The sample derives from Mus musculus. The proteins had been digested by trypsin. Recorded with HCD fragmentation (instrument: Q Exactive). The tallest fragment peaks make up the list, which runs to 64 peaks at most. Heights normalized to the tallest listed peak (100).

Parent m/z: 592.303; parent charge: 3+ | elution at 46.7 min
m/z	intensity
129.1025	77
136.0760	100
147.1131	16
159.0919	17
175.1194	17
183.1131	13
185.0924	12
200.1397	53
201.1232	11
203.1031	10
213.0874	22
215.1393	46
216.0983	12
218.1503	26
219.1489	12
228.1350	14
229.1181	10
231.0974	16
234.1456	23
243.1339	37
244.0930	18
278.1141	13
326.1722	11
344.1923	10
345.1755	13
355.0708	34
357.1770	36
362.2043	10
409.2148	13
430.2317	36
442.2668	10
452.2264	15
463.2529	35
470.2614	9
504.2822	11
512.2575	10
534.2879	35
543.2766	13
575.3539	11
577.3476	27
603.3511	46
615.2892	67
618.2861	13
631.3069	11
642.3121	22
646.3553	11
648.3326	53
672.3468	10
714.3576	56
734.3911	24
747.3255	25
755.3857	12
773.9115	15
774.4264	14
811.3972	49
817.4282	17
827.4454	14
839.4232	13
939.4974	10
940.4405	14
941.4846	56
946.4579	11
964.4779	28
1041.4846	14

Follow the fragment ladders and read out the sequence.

The precursor appears at m/z 592.303 with charge 3+; its neutral mass is 1773.887 Da.

y series, C-terminal end first, starting from the mass of water plus a proton (19.018):
y1 147.1131: +128.0953 = K
y2 234.1456: +87.0325 = S
y3 362.2043: +128.0587 = Q
y4 463.2529: +101.0486 = T
y5 534.2879: +71.0350 = A
y6 648.3326: +114.0447 = N
y7 811.3972: +163.0646 = Y
y8 940.4405: +129.0433 = E
y9 1041.4846: +101.0441 = T
MH+ - last y ion: 733.41 = a stretch of undetermined residues

Reading the b ions from the N-terminus, with a proton (1.007) as the start:
b? 504.2822: +503.2749 = a stretch of undetermined residues
b? 603.3511: +99.0689 = V
b? 734.3911: +131.0400 = M
b? 964.4779: +230.0868 = a mass that would fit E + T

That gives <gap 503.2749>VMTEYNATQSK; these steps do not settle the rest.

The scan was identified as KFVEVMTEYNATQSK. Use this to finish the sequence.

KFVE weighs 503.274, for the gap of 503.2749.
The peptide's calculated mass is 1773.861 Da.

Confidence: 0.90
Assignments: 129.1025 y1-18, 136.0760 immonium Y, 147.1131 y1, 234.1456 y2, 344.1923 y3-18, 345.1755 y3-17, 362.2043 y3, 409.2148 b7-18^2, 463.2529 y4, 504.2822 b4, 534.2879 y5, 575.3539 a5, 603.3511 b5, 631.3069 y6-17, 648.3326 y6, 734.3911 b6, 811.3972 y7, 817.4282 b7-18, 940.4405 y8, 964.4779 b8, 1041.4846 y9